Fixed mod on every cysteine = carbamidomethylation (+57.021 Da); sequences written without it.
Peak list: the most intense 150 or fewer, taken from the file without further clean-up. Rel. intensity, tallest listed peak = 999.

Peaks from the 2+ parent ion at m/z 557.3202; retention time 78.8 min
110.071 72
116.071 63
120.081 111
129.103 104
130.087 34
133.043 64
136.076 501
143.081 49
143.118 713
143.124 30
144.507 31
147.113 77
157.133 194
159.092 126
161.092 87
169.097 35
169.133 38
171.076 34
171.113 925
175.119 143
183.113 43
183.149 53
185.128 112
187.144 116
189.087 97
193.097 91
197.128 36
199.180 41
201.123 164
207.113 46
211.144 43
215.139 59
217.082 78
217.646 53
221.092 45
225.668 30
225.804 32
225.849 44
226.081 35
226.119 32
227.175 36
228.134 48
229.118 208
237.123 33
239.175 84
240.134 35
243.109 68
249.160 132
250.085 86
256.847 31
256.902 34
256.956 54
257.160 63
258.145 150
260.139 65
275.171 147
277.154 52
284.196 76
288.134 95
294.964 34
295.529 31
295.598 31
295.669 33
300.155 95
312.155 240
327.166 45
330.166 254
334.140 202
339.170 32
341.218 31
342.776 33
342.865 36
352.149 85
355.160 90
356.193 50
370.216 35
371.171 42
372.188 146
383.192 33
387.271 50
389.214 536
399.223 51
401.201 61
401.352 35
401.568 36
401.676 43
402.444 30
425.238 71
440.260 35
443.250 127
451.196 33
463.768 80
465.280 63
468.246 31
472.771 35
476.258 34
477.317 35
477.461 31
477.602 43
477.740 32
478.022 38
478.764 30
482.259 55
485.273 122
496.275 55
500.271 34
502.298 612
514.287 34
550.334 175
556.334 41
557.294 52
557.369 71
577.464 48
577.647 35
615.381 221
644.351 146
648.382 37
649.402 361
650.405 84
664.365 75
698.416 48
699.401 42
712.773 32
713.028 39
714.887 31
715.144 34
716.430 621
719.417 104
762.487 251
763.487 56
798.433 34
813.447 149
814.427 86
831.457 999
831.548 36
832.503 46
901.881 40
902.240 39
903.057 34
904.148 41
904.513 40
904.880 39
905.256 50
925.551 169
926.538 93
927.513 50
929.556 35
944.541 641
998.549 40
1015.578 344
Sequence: STYIVYVIR
How sure: 99%
Mods: none
Calculated mass: 1112.6230 Da
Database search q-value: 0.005
Species: Phaffia rhodozyma
Assigned peaks:
immonium Y: 136.076
a2+: 161.092
b2-H2O+: 171.076
y1+: 175.119
b2+: 189.087
b3-H2O+: 334.140
b3+: 352.149
y3+: 387.271
y4+: 550.334
y5+: 649.402
y5+ isotope: 650.405
y6+: 762.487
y6+ isotope: 763.487
y7+: 925.551

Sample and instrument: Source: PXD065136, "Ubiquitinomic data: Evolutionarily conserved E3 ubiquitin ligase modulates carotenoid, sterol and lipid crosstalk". The biological material was derived from Phaffia rhodozyma. Sample details: strain: CBS 6938; genotype: wild type; material: cells; time: 12 h culture; extract: K-ε-GG ubiquitin remnant peptide enrichment. The protease used was trypsin. Instrument = Q Exactive HF-X; fragmentation = HCD.